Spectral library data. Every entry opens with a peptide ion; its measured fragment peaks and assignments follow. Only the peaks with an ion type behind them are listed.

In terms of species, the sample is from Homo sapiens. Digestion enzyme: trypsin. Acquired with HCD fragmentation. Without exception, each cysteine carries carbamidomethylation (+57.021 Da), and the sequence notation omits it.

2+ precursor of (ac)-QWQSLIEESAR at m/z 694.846
143.082	8	a_1
159.092	58	immonium W
171.077	21	b_1
173.129	19	internal SL-CO
175.120	14	y_1
201.124	9	internal SL
315.146	37	internal WQ
333.188	13	y_3
357.156	7	b_2
384.167	9	internal WQS-H2O
402.178	7	internal WQS
462.232	16	y_4
554.234	12	b_4-H2O
591.275	39	y_5
667.317	7	b_5-H2O
704.359	46	y_6
817.444	30	y_7
886.472	6	y_8-H2O
904.476	100	y_8
1015.510	19	y_9-NH3
1032.535	31	y_9
1218.616	24	y_10
Certainty: secure, 99%

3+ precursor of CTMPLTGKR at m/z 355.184
104.053	57	immonium M
112.087	10	immonium R-NH3
133.043	46	a_1
175.119	60	y_1
183.149	32	internal PL-CO
211.144	11	internal PL
231.145	11	y_4++
234.090	15	a_2
244.075	15	b_2-H2O
262.085	14	b_2
327.208	24	y_6-H2O++
336.213	82	y_6++
360.235	48	y_3
375.115	21	b_3-H2O
393.125	20	b_3
401.733	10	y_7++
443.233	13	internal TMPL
461.284	100	y_4
574.367	30	y_5
671.419	54	y_6
Certainty: secure, 99%

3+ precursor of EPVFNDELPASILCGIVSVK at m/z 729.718
120.081	14	immonium F
129.102	12	y_1-H2O
130.086	16	y_1-NH3
141.102	22	internal PA-CO
143.118	11	internal GI-CO
147.113	36	y_1
169.097	33	internal PA
171.113	17	internal GI
173.128	18	internal SI-CO
201.123	11	internal SI
238.118	80	internal PAS-H2O
246.181	10	y_2
256.129	31	internal PAS
331.143	23	internal LCG
333.213	52	y_3
369.213	11	internal LPAS
432.281	30	y_4
438.255	13	y_8++
569.271	13	b_5-H2O
602.387	50	y_6
622.358	26	y_12++
684.297	17	b_6-H2O
702.307	11	b_6
762.417	100	y_7
813.336	20	b_7-H2O
831.351	27	b_7
875.502	84	y_8
926.424	14	b_8-H2O
927.416	16	b_8-NH3
944.435	75	b_8
988.586	14	y_9
1075.618	26	y_10
1146.655	10	y_11
1181.546	20	b_11-H2O
1243.708	15	y_12
Certainty: secure, 99%

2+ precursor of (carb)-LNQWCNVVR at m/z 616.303
86.097	73	immonium L/I
87.056	13	immonium N
101.072	14	immonium Q
129.102	100	a_1
133.043	4	immonium C(cam)
157.097	41	b_1
159.092	11	immonium W
175.119	57	y_1
214.119	8	internal NV
243.109	23	internal NQ
271.140	13	b_2
274.187	21	y_2
373.255	8	y_3
374.149	7	internal CNV
487.299	22	y_4
647.328	72	y_5
816.376	7	y_6-NH3
833.407	54	y_6
944.440	4	y_7-NH3
961.467	15	y_7
Certainty: secure, 99%

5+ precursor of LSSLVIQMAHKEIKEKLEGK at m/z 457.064
101.071	23	immonium Q
110.071	25	immonium H
129.102	69	y_1-H2O
147.076	20	internal SS-CO
147.113	14	y_1
173.128	100	a_2
175.071	19	internal SS
185.164	67	internal LV-CO
201.123	50	b_2
204.134	58	y_2
213.159	26	internal LV
242.149	25	internal IQ
270.144	75	b_3-H2O
288.155	32	b_3
383.227	27	b_4-H2O
387.223	20	internal SSLV
401.240	17	b_4
446.929	16	y_11+++
447.263	17	y_11+++ iso1
472.792	26	y_8++
514.287	22	y_13+++
594.667	34	y_15+++
601.360	15	y_10++
627.690	18	y_16+++
669.887	20	y_11++
703.396	22	y_6
705.407	34	y_12++
770.926	52	y_13++
825.952	15	y_14-H2O++
826.446	41	y_14-NH3++
831.490	17	y_7
834.956	31	y_14++
891.497	17	y_15++
Certainty: secure, 99%

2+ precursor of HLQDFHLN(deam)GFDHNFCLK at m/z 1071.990
110.071	100	immonium H
130.087	14	y_1-NH3
147.113	12	y_1
223.155	73	a_2
244.092	11	internal QD
251.150	66	b_2
361.197	34	b_3-H2O
379.206	11	b_3
420.228	18	y_3
422.147	10	internal NFC
494.236	35	b_4
567.297	12	y_4
613.308	15	a_5
641.301	15	b_5
681.342	16	y_5
750.370	19	a_6
778.363	16	b_6
818.391	14	y_6
891.447	18	b_7
1006.475	15	b_8
1137.511	15	y_9
1252.542	13	y_10
Certainty: secure, 99%